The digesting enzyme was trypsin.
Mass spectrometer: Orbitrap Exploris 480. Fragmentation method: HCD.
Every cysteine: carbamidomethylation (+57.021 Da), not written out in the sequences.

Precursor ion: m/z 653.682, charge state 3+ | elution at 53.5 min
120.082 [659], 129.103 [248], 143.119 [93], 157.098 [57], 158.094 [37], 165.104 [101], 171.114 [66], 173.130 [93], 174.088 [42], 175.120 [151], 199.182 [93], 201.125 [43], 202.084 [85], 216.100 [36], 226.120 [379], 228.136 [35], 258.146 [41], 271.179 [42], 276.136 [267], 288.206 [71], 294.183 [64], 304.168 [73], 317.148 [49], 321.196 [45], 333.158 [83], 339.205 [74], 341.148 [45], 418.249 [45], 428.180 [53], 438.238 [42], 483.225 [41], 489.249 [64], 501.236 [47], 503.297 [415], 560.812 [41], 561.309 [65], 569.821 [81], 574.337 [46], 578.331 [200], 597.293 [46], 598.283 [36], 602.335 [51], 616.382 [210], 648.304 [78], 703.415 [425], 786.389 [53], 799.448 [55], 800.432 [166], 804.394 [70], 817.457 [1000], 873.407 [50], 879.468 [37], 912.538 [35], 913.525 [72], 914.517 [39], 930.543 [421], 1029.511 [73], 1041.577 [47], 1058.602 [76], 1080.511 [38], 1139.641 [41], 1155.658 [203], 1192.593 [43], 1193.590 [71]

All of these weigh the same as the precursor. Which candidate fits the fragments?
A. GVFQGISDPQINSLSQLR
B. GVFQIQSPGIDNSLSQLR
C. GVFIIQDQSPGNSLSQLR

GVFQGISDPQINSLSQLR, candidate A. Matches (b and y ions) = 16 for A, 8 for B and 8 for C.

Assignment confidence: firm
Peak assignments: y_1 = 175.12; y_2 = 288.21; y_4 = 503.30; y_5 = 616.38; y_6 = 703.42; y_7 = 817.46; y_8 = 930.54; y_9 = 1058.60; y_10 = 1155.66; y_10++ = 578.33; b_2 = 157.10; b_3 = 304.17; b_5 = 489.25; b_6 = 602.34; b_8 = 804.39; b_10 = 1029.51; y_1-NH3 = 158.09; y_2-NH3 = 271.18; y_7-H2O = 799.45; y_7-NH3 = 800.43; y_8-H2O = 912.54; y_9-NH3 = 1041.58; y_10-NH3++ = 569.82; b_8-H2O = 786.39; a_2 = 129.10; a_6 = 574.34; internal GI-CO = 143.12; internal GI = 171.11; internal IS-CO = 173.13; internal NS-CO = 174.09; internal IS = 201.13; internal NS = 202.08; internal SQ = 216.10; internal PQ = 226.12; internal IN = 228.14; internal GIS = 258.15; internal FQ = 276.14; internal FQG = 333.16; internal PQI = 339.21; internal DPQ = 341.15; internal SDPQ = 428.18; immonium F = 120.08